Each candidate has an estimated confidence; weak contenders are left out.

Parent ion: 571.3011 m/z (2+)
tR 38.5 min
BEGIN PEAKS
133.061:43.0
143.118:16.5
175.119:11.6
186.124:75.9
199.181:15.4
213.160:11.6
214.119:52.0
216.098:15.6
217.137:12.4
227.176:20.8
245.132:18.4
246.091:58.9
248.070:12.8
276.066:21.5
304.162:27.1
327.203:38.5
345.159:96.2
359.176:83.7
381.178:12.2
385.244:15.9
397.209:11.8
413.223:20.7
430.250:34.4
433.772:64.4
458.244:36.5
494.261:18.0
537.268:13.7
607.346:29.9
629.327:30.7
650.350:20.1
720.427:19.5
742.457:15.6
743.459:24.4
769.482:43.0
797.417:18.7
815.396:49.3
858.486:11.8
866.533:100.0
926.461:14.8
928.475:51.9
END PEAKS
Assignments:
866.533,y8
433.772,y8++
769.482,y7
276.066,b2
385.244,y7++
248.070,a2
Plausible peptides:
1. DC[Carbamidomethyl]PPADLIIK (60%)
2. another sequence or form (40%)
Another precursor seems to contribute: TNEFLENFK (2+, m/z 571.28): b2 216.098, y4 537.268, y5 650.350, y6 797.417, y7 926.461

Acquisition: Sample organism: Mus musculus. The study asks how amino acids regulate ammonia removal and shows that SIRT4 removes lysine carbamylation from ornithine transcarbamylase (OTC K307) to inactivate it. These two runs are carbamyl-lysine-enriched peptide analyses of mouse liver, used to screen for carbamylated proteins. The sample was digested using trypsin. Acquisition details: instrument Orbitrap Fusion Lumos, fragmentation HCD.